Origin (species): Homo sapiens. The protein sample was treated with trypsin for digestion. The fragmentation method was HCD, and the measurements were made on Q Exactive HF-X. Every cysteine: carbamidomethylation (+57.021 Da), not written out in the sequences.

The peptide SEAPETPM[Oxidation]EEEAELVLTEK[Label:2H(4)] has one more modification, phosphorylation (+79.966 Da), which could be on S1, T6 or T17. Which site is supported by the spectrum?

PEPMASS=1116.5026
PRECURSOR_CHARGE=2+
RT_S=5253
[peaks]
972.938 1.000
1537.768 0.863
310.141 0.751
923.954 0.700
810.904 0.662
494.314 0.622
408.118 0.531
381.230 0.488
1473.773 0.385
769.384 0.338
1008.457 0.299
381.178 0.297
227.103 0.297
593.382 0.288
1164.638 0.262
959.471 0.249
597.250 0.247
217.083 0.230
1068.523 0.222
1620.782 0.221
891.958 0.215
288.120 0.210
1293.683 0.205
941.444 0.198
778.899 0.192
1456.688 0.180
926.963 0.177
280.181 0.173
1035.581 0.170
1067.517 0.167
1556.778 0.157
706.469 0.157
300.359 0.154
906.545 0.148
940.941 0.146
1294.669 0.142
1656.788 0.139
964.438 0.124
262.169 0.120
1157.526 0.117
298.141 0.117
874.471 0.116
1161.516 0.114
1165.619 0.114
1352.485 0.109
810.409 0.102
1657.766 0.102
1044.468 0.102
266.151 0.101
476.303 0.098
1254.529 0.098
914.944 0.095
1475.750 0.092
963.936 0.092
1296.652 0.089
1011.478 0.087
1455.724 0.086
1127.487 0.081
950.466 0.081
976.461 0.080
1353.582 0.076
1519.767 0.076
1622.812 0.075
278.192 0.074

With the modification at T6, the peptide reads SEAPET[Phospho]PM[Oxidation]EEEAELVLTEK[Label:2H(4)]. A modification at T6 accounts for b2 at 217.083, y16^2 at 972.938 and y17^2 at 1008.457, whereas one at S1 does not. On the basis of y3 at 381.230, y4 at 494.314 and y13 at 1537.768, the site that fits is T6, not T17.

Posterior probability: 99%
Fragment assignments: b2 at 217.083; internal-PE at 227.103; y2-H2O at 262.169; y2 at 280.181; b3 at 288.120; internal-EAP at 298.141; y3 at 381.230; internal-PET[Phospho] at 408.118; y4-H2O at 476.303; y4 at 494.314; y5 at 593.382; b6-H3PO4 at 597.250; y6 at 706.469; y13^2 at 769.384; y14-H3PO4^2 at 810.904; y8 at 906.545; y16-H3PO4^2 at 923.954; y16-CH4SO^2 at 940.941; y16-CH4SO^2+i at 941.444; y17-H3PO4^2 at 959.471; y16-H2O^2 at 963.936; y16-NH3^2 at 964.438; y16^2 at 972.938; y17-CH4SO^2 at 976.461; y17^2 at 1008.457; y9 at 1035.581; precursor-H3PO4^2 at 1067.517; y10 at 1164.638; y11 at 1293.683; y13-CH4SO at 1473.773; y13-H2O at 1519.767; y13 at 1537.768; y14-H3PO4 at 1620.782